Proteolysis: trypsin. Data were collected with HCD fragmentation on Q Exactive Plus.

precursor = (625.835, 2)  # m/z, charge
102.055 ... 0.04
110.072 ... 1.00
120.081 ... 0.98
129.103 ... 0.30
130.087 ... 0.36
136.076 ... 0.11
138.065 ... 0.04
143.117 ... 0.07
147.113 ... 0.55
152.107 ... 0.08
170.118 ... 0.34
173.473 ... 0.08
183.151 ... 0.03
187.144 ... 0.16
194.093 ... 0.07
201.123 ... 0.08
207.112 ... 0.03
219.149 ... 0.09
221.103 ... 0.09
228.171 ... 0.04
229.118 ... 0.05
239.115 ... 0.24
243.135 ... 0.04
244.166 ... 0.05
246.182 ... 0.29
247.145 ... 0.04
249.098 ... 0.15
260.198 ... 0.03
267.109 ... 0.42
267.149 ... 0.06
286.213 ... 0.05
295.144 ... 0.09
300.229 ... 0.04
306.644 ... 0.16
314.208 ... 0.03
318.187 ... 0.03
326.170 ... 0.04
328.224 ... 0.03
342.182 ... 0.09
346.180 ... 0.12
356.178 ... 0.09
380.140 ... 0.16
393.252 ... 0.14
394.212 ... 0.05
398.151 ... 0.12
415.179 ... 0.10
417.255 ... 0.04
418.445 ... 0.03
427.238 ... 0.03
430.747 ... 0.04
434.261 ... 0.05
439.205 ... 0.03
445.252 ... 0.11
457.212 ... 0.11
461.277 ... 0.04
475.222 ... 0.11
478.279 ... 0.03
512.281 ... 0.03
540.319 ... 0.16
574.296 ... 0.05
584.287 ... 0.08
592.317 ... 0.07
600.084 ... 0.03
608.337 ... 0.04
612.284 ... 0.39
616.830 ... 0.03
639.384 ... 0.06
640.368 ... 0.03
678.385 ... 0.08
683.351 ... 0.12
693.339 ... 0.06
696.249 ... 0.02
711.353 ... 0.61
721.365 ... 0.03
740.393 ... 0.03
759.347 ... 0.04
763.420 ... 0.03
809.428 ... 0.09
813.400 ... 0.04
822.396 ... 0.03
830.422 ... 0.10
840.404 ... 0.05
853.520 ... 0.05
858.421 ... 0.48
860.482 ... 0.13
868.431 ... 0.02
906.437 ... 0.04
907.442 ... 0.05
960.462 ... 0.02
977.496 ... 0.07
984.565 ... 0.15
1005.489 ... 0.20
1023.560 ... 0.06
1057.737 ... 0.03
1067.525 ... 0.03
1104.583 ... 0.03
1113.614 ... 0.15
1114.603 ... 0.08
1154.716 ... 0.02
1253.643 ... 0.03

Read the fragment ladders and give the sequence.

The uncharged mass of the precursor at m/z 625.835 (2+) is 1249.655 Da.

y ions in order from the C-terminus, measured from water plus a proton (19.018):
y1 147.113: +128.095 = K
y2 246.182: +99.069 = V
y3 393.252: +147.070 = F
y4 540.319: +147.067 = F
y5 639.384: +99.065 = V
y(n) 853.520: +214.136 = a gap that may be L/I + T (this step gives no order)
y(n) 984.565: +131.045 = M
y(n) 1113.614: +129.049 = E
MH+ - last y ion: 137.05 = H

The b series is read from the N-terminus and starts from a proton (1.007):
b2 267.109: +266.102 = a gap that may be E + H (this step gives no order)
b3 398.151: +131.042 = M
b(n) 612.284: +214.133 = a gap that may be L/I + T (this step gives no order)
b(n) 711.353: +99.069 = V
b(n) 858.421: +147.068 = F
b(n) 1005.489: +147.068 = F
Remaining mass between the last b ion and MH+ - H2O: 227.16 = a gap that may be K + V (this step gives no order)

That gives HEM{214.133}VFFVK; these steps do not settle the rest.

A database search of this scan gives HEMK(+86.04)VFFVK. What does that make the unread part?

214.133 Da is K(+86.04), whose residues add up to 214.132.
Its calculated mass is 1249.653 Da, and the precursor gives 1249.655.

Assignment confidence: 0.90
Interpreted peaks: {"147.113": "y1", "246.182": "y2", "393.252": "y3", "540.319": "y4", "639.384": "y5", "853.520": "y6", "984.565": "y7", "1113.614": "y8", "267.109": "b2", "398.151": "b3", "612.284": "b4", "306.644": "b4 2+", "711.353": "b5", "356.178": "b5 2+", "858.421": "b6", "1005.489": "b7", "129.103": "y1-H2O", "130.087": "y1-NH3", "228.171": "y2-H2O", "249.098": "b2-H2O", "380.140": "b3-H2O", "693.339": "b5-H2O", "840.404": "b6-H2O", "239.115": "a2", "584.287": "a4", "830.422": "a6", "977.496": "a7", "616.830": "precursor-H2O 2+", "219.149": "int VF-CO", "247.145": "int VF", "267.149": "int FF-CO", "286.213": "int K(+86.04)V-CO", "295.144": "int FF", "314.208": "int K(+86.04)V", "318.187": "int MK(+86.04)-CO", "346.180": "int MK(+86.04)", "394.212": "int VFF", "445.252": "int MK(+86.04)V", "457.212": "int EMK(+86.04)-H2O", "461.277": "int K(+86.04)VF", "475.222": "int EMK(+86.04)", "574.296": "int EMK(+86.04)V", "592.317": "int MK(+86.04)VF", "102.055": "immonium E", "110.072": "immonium H", "120.081": "immonium F"}